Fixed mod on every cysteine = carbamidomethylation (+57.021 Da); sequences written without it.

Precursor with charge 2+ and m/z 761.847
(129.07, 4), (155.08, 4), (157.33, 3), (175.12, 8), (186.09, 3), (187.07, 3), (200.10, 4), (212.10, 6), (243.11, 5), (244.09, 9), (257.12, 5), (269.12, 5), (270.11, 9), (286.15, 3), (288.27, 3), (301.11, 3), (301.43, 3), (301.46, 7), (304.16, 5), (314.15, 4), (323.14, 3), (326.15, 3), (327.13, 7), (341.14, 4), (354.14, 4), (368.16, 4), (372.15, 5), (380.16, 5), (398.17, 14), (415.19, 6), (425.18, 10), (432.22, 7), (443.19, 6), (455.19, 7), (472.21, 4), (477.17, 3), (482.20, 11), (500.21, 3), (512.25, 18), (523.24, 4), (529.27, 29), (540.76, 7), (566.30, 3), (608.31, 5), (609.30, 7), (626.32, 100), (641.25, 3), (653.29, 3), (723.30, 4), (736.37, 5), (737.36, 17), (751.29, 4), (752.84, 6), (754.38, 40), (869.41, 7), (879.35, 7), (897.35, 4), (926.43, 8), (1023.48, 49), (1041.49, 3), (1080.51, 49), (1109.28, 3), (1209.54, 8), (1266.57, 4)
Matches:
1. AGAGGEGPGDQPPGAER | very strong
Calculated monoisotopic mass: 1521.6808 Da | Bond coverage: 14 of 16 | Observed mass: 1521.679 Da
Matched peaks: {"b2": 129.07, "internal GP": 155.08, "y1": 175.12, "internal GAG": 186.09, "internal GE": 187.07, "b3": 200.10, "internal GPG": 212.10, "internal GAGG": 243.11, "internal DQ": 244.09, "b4": 257.12, "internal PGD": 270.11, "y2-H2O": 286.15, "internal GDQ": 301.11, "y2": 304.16, "b5": 314.15, "internal GPGD": 327.13, "internal DQP": 341.14, "internal PGDQ": 398.17, "y4-NH3": 415.19, "b6-H2O": 425.18, "y4": 432.22, "b6": 443.19, "a7": 472.21, "b7-H2O": 482.20, "b7": 500.21, "y10^2": 512.25, "y5": 529.27, "y11^2": 540.76, "y6-H2O": 608.31, "y6-NH3": 609.30, "y6": 626.32, "y14-H2O^2": 653.29, "y7-H2O": 736.37, "y7-NH3": 737.36, "b10-H2O": 751.29, "precursor-H2O^2": 752.84, "y7": 754.38, "y8": 869.41, "b11-H2O": 879.35, "y9": 926.43, "y10": 1023.48, "y11": 1080.51, "y12": 1209.54, "y13": 1266.57}

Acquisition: organism=Sus scrofa domesticus. Digestion: trypsin. Spectra from Q Exactive HF, fragmentation method HCD.